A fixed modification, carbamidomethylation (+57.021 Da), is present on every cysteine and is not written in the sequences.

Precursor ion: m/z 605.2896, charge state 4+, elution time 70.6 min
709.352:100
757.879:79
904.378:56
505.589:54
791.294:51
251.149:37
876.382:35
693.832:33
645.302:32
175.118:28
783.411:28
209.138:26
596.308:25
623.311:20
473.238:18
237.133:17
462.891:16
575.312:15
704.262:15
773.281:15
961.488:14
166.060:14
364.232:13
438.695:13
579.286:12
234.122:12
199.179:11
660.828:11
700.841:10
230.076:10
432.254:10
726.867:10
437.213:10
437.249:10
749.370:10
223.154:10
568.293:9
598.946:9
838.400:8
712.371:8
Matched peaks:
  709.352 y11++
  757.879 y12++
  904.378 b8
  505.589 y12+++
  791.294 b7
  876.382 a8
  596.308 y9++
  473.238 y11+++
  704.262 b6
  773.281 b7-H2O
  660.828 y10++
  700.841 y11-NH3++
  432.254 y3
  749.370 y12-NH3++
Proposed peptide: MGERDDSLPPEFRPTEEERK 0.90
Monoisotopic mass: 2417.1281 Da
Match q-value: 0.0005
Taxon: Sparus aurata

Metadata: This one is from Sparus aurata. Sample conditions: material: skin mucus; treatment: repeated net-handling. Digestion was done with trypsin. Instrument = Q Exactive.